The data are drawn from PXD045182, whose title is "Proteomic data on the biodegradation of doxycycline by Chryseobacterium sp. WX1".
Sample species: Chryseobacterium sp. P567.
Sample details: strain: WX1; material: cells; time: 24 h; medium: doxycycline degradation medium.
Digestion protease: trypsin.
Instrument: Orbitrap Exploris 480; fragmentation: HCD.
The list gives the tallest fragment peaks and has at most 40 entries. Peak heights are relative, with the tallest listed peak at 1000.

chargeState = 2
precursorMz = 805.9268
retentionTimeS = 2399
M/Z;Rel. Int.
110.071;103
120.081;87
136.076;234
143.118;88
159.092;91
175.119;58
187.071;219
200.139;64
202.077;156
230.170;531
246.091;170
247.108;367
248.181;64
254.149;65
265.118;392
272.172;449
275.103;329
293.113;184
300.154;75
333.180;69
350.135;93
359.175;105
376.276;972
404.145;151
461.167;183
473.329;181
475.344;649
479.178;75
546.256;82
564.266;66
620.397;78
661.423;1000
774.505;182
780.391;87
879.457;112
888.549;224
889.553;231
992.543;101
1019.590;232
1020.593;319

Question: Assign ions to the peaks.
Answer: 376.276 y1 +K(+229.16) | 475.344 y2 +V | 661.423 y3 +W | 774.505 y4 +I | 888.549 y5 +N | 1019.590 y6 +M | 293.113 b2 +EY | 479.178 b4 +EG | 275.103 b2-H2O | 404.145 b3-H2O | 461.167 b4-H2O | 265.118 a2 | 187.071 int. EG | 246.091 int. MN | 300.154 int. EGI | 350.135 int. YEG | 359.175 int. IMN | 136.076 imm Y | 159.092 imm W | 230.170 intact tag | 889.553 y5 iso1

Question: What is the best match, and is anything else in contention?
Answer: EYEGIMNIWVK(+229.16)
Probability: 99%

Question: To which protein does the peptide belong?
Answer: S9 family peptidase (EG352_03905, A0AAD1DU49, Chryseobacterium indologenes), residues 53 to 63 (other genes whose proteins hold it: 1).

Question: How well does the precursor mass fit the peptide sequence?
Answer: Using the theoretical m/z of 805.9261, one obtains an error of +0.8 ppm.

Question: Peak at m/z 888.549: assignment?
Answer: mz=888.549; ion=y5; description=the last 5 residues (NIWVK), charge 1+

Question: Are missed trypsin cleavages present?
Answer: The peptide contains none.